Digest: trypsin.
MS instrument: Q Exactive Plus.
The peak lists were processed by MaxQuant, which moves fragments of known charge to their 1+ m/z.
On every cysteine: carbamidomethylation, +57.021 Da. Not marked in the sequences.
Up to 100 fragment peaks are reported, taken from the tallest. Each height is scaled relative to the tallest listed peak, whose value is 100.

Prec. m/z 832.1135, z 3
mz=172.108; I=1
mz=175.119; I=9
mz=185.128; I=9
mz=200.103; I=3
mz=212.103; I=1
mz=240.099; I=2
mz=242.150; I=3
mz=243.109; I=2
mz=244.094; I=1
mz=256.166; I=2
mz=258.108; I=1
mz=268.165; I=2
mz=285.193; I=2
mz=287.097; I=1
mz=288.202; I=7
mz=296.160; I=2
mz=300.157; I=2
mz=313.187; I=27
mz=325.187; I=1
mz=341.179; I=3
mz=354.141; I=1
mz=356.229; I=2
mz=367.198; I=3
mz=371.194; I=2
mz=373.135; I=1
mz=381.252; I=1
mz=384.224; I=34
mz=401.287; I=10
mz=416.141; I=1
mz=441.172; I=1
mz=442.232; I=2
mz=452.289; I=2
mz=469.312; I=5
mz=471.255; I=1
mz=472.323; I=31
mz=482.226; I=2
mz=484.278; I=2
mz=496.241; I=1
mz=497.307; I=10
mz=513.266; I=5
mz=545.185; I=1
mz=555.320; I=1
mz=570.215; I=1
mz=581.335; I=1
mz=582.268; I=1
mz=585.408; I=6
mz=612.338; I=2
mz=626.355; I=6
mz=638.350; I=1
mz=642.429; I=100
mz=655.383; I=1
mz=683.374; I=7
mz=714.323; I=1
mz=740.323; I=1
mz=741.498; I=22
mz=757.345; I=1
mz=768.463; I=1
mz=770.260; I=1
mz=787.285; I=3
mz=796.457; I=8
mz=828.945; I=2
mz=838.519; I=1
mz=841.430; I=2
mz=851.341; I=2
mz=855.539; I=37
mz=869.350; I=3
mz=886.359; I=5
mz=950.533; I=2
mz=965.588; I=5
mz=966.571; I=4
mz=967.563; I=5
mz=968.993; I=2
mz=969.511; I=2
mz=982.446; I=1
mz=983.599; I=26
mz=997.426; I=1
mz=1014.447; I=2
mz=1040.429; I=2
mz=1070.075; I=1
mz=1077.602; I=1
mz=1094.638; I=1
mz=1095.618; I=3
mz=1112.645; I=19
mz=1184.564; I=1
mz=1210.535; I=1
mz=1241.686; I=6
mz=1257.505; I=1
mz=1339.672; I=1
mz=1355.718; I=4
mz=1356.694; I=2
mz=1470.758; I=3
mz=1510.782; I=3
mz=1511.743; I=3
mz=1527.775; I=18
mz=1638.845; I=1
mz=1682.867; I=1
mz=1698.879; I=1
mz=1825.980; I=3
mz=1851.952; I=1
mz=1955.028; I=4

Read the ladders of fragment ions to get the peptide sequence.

The precursor ion at m/z 832.1135 carries charge 3+, so its neutral mass is 2493.319 Da.

y-ion ladder, read starting at the C-terminus, from H2O plus a proton (19.018):
y1 175.119: +156.101 = R
y2 288.202: +113.083 = L/I
y3 401.287: +113.085 = L/I
y4 472.323: +71.036 = A
y5 585.408: +113.085 = L/I
y6 642.429: +57.021 = G
y7 741.498: +99.069 = V
y8 855.539: +114.041 = N
y9 983.599: +128.060 = Q
y10 1112.645: +129.046 = E
y11 1241.686: +129.041 = E
y12 1355.718: +114.032 = N
y13 1470.758: +115.040 = D
y14 1527.775: +57.017 = G
y15 1698.879: +171.104 = K(+43.01)
Gap from the last y ion to MH+: 795.45 = an unread stretch

With a proton (1.007) as the starting point, the b ladder from the N-terminus reads:
b2 185.128: +184.121 = maybe A + L/I; order not shown
b3 313.187: +128.059 = Q
b4 384.224: +71.037 = A
b5 497.307: +113.083 = L/I
b6 626.355: +129.048 = E
b7 683.374: +57.019 = G
b8 796.457: +113.083 = L/I
b9 967.563: +171.106 = K(+43.01)
b(n) 1511.743: +544.180 = an unread stretch

Result: [184.121 Da]QALEGLK[Carbamyl]GDNEEQNVGLALLR, incomplete where a mass is shown. Each L may be isoleucine.

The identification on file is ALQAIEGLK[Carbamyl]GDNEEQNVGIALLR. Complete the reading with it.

Gap 184.121 -> AL (184.121)
The whole peptide comes to 2493.319 Da, against 2493.319 measured.

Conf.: 90%
Assigned peaks:
  172.108 int(QA-CO)
  175.119 y1
  185.128 b2
  200.103 int(QA)
  240.099 int(EQ-H2O)
  242.150 int(LQ)
  243.109 int(QN)
  244.094 int(NE)
  258.108 int(EQ)
  285.193 a3
  287.097 int(GDN)
  288.202 y2
  296.160 b3-NH3
  300.157 int(IEG)
  313.187 b3
  356.229 a4
  367.198 b4-NH3
  371.194 int(AIEG)
  373.135 int(NEE)
  384.224 b4
  401.287 y3
  416.141 int(GDNE)
  442.232 int(QAIE)
  469.312 a5
  471.255 int(EGLK[Carbamyl])
  472.323 y4
  484.278 b9^2+
  497.307 b5
  585.408 y5
  612.338 y11-H2O^2+
  626.355 b6
  642.429 y6
  683.374 b7
  741.498 y7
  768.463 a8
  796.457 b8
  838.519 y8-NH3
  841.430 y15-NH3^2+
  855.539 y8
  950.533 b9-NH3
  966.571 y9-NH3
  967.563 b9
  983.599 y9
  1094.638 y10-H2O
  1095.618 y10-NH3
  1112.645 y10
  1241.686 y11
  1355.718 y12
  1470.758 y13
  1511.743 b14
  1527.775 y14
  1698.879 y15
  1851.952 y17-NH3